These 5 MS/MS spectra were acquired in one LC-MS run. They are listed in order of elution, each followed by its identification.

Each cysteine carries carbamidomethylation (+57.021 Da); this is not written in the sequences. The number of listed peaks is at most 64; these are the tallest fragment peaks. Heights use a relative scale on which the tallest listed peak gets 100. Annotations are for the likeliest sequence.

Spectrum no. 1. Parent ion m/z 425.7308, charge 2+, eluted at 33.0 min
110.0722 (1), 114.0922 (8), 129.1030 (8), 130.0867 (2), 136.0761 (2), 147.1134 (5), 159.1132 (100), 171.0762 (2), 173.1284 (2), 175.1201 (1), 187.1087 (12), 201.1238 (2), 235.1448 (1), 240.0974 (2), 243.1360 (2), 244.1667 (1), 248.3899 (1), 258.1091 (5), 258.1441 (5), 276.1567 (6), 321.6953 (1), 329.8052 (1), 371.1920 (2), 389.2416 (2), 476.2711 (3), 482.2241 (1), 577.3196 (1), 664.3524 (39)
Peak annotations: y1 +K (147.1134), y2 +E (276.1567), y3 +L (389.2416), y4 +S (476.2711), y5 +T (577.3196), y6 +S (664.3524), b2 +SV (187.1087), y1-H2O (129.1030), y1-NH3 (130.0867), y2-H2O (258.1441), a2 (159.1132), internal-SL-CO (173.1284), internal-SL (201.1238), internal-LE (243.1360)
Call: SVSTSLEK
Confidence: 99%

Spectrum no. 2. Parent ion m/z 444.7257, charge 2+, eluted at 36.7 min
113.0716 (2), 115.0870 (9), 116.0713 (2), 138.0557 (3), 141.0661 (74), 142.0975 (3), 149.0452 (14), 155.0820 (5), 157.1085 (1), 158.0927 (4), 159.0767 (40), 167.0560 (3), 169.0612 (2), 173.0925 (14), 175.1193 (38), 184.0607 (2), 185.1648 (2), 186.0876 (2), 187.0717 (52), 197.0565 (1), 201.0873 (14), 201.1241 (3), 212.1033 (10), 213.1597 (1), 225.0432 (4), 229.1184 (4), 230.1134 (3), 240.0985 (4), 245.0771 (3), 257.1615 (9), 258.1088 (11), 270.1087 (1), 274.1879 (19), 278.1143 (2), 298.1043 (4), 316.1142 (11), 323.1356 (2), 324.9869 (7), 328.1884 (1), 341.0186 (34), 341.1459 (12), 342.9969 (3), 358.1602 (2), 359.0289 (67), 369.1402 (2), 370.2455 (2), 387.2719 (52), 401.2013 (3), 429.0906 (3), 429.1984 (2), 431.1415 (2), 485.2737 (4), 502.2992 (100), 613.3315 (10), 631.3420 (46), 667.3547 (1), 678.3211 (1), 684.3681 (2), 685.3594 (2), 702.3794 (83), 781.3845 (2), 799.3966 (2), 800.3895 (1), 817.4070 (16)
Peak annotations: y1 +R (175.1193), y2 +V (274.1879), y3 +I (387.2719), y4 +N(deam) (502.2992), y5 +E (631.3420), y6 +A (702.3794), y7 +D (817.4070), b2 +AD (187.0717), b3 +A (258.1088), y1-H2O (157.1085), y1-NH3 (158.0927), y2-NH3 (257.1615), y3-NH3 (370.2455), y4-NH3 (485.2737), y5-H2O (613.3315), y6-H2O (684.3681), y6-NH3 (685.3594), y7-H2O (799.3966), b2-H2O (169.0612), b3-H2O (240.0985), b4-H2O (369.1402), a2 (159.0767), a3 (230.1134), internal-AE-CO (173.0925), internal-IV-CO (185.1648), internal-AE (201.0873), internal-N(deam)I-CO (201.1241), internal-IV (213.1597), internal-N(deam)I (229.1184), internal-EN(deam) (245.0771), internal-DAE-H2O (298.1043), internal-DAE (316.1142), internal-N(deam)IV (328.1884), internal-EN(deam)I (358.1602), internal-AEN(deam)I (429.1984), internal-DAEN(deam) (431.1415)
Call: ADAEN(deam)IVR
Confidence: 99%

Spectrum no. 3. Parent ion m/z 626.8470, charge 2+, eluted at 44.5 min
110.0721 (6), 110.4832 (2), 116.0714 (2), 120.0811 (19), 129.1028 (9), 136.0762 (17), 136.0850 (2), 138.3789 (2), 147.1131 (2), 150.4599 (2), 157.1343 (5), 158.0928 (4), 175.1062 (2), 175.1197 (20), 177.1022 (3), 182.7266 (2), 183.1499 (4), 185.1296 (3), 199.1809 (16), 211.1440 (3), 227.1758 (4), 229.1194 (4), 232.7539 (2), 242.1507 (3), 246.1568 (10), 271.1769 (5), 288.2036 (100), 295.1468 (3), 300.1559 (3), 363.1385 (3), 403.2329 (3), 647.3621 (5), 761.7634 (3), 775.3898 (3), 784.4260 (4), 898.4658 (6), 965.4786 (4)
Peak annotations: y1 +R (175.1197), y2 +L (288.2036), y3 +D (403.2329), y5 +ML (647.3621), y6 +H (784.4260), y7 +N (898.4658), b2 +IL (227.1758), b8 (965.4786), y1-NH3 (158.0928), y2-NH3 (271.1769), a2 (199.1809), internal-LD (229.1194), internal-LQ (242.1507), imm. H (110.0721)
Call: ILQNHMLDLR
Confidence: 99%

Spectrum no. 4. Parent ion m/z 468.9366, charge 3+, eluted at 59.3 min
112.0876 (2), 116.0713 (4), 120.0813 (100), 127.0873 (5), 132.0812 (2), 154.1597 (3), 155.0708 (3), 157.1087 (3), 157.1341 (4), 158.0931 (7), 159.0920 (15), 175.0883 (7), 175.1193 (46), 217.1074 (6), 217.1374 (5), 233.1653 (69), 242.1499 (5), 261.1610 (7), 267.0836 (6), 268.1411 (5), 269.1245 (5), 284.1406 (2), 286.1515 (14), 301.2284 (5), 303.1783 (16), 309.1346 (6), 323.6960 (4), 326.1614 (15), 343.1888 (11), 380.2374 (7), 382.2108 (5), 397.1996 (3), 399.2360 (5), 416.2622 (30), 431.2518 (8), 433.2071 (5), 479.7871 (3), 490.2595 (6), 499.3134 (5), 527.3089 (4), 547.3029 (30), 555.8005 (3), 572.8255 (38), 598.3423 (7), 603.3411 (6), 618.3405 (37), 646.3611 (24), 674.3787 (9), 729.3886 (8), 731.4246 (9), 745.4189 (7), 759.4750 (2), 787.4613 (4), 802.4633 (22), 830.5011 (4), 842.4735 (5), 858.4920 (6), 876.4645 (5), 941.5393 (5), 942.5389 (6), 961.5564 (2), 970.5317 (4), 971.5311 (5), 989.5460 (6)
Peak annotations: y1 +R (175.1193), y2 +Q (303.1783), y3 +L (416.2622), y4 +M (547.3029), y5 +A (618.3405), y6 +L (731.4246), y7 +A (802.4633), y8++ +R (479.7871), y9++ +W (572.8255), y10++ +F (646.3611), b2 +LF (261.1610), b4 +WR (603.3411), b5 +A (674.3787), b6 +L (787.4613), b7 +A (858.4920), b8 +M (989.5460), y1-H2O (157.1087), y1-NH3 (158.0931), y2-NH3 (286.1515), y3-NH3 (399.2360), y8-NH3 (941.5393), b8-H2O (971.5311), a2 (233.1653), a7 (830.5011), internal-LQ (242.1499), internal-WR (343.1888), internal-FWR (490.2595), internal-WRAL (527.3089), imm. R-NH3 (112.0876), imm. F (120.0813), imm. W (159.0920), y8-NH3 M+1 (942.5389)
Call: LFWRALAMLQR
Confidence: 99%

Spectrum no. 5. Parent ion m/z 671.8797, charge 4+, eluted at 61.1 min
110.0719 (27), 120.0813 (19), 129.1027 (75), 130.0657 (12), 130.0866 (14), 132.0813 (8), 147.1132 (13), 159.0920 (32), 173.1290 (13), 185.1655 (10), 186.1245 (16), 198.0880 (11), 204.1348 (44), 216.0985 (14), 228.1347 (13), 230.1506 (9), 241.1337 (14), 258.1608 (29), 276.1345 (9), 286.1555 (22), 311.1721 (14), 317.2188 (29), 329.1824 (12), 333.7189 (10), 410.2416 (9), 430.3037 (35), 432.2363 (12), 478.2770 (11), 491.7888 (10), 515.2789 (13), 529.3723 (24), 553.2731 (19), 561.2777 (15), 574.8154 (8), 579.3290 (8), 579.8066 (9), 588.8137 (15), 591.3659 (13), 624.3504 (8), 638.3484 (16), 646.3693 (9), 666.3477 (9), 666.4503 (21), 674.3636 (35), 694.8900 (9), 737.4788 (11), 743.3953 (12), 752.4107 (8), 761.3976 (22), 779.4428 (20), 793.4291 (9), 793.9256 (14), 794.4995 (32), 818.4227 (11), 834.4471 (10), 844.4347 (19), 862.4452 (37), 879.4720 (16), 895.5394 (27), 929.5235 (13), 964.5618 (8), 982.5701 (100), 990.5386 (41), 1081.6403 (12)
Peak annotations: y1 +K (147.1132), y2 +G (204.1348), y3 +L (317.2188), y4 +L (430.3037), y5 +V (529.3723), y6++ +H (333.7189), y9 +TGA (895.5394), y10 +S (982.5701), y10++ (491.7888), y11 +V (1081.6403), b2 +FQ (276.1345), b3 +R (432.2363), b4 +E (561.2777), b5 +L (674.3636), b6 +S (761.3976), b7 +T (862.4452), b8 +K (990.5386), b9++ +W (588.8137), b10++ +V (638.3484), b11++ +L (694.8900), b20+++ (752.4107), y1-H2O (129.1027), y1-NH3 (130.0866), y2-H2O (186.1245), y10-H2O (964.5618), b7-H2O (844.4347), b9-H2O++ (579.8066), b13-H2O++ (793.4291), b13-NH3++ (793.9256), a5 (646.3693), a7 (834.4471), internal-NT-H2O (198.0880), internal-NT (216.0985), internal-LN (228.1347), internal-TK (230.1506), internal-WV-CO (258.1608), internal-WV (286.1555), internal-LNT-H2O (311.1721), internal-LNT (329.1824), imm. H (110.0719), imm. F (120.0813), imm. W (159.0920)
Call: FQRELSTKWVLNTVSTGAHVLLGK
Confidence: 99%

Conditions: Source species: Homo sapiens. Digestion enzyme: trypsin. Note that fragmentation was by HCD.